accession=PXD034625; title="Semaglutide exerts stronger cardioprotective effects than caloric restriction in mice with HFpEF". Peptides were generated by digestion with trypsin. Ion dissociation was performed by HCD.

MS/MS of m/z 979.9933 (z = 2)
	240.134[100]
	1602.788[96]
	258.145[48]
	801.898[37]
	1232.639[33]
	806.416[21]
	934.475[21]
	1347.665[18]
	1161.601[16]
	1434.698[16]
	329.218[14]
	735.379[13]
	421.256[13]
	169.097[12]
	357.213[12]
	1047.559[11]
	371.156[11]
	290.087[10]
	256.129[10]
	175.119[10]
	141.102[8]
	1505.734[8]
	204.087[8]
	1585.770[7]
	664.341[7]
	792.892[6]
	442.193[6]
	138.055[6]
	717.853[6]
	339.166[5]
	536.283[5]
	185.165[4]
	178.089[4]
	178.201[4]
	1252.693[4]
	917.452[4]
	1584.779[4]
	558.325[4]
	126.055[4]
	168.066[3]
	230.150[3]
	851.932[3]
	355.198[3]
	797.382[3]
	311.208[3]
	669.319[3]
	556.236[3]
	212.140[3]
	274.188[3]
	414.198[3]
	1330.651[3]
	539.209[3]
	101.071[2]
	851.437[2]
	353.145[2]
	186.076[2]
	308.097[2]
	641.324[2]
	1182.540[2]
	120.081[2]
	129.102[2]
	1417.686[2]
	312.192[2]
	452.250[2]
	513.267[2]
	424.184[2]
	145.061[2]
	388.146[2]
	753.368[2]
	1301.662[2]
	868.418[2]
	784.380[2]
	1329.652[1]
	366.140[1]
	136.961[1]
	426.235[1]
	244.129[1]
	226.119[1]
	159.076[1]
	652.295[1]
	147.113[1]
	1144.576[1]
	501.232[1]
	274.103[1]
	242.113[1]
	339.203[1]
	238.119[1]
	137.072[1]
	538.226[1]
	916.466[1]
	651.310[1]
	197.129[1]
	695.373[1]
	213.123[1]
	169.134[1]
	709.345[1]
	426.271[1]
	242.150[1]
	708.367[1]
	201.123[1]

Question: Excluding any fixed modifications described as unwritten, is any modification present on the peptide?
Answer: Yes, record deamidation on N8.

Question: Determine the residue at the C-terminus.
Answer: It is arginine (R).

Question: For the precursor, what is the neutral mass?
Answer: It is 1957.972 Da, since (m/z − 1.00728) × 2 gives that value.

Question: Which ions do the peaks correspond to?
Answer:
101.07 immonium Q
120.08 immonium F
141.10 PA-CO internal
145.06 b2
159.08 AS internal
169.10 PA internal
169.13 VP-CO internal
175.12 y1
197.13 VP internal
201.12 SL internal
230.15 a3
238.12 PAS-H2O internal
240.13 b3-H2O
242.15 LQ internal
256.13 PAS internal
258.15 b3
274.10 ASN[+0.9840] internal
274.19 y2
329.22 a4
339.20 b4-H2O
355.20 VPAS internal
357.21 b4
371.16 PASN[+0.9840] internal
388.15 SN[+0.9840]AN internal
414.20 N[+0.9840]ANL internal
421.26 y3
442.19 PASN[+0.9840]A internal
536.28 y4
556.24 PASN[+0.9840]AN internal
664.34 y5
717.85 y13++
735.38 y6
753.37 y14++
792.89 y15-H2O++
801.90 y15++
806.42 y7
851.44 y16++
851.93 y16++ isotope
916.47 y8-H2O
917.45 y8-NH3
934.48 y8
1047.56 y9
1144.58 y10-NH3
1161.60 y10
1232.64 y11
1329.65 y12-H2O
1330.65 y12-NH3
1347.67 y12
1434.70 y13
1505.73 y14
1584.78 y15-H2O
1585.77 y15-NH3
1602.79 y15

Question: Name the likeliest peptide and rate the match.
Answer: GSLVPASN[+0.9840]ANLQAAQDFVR
Estimated probability: 0.90
Close rivals: none

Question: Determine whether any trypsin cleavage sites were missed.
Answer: No site was missed.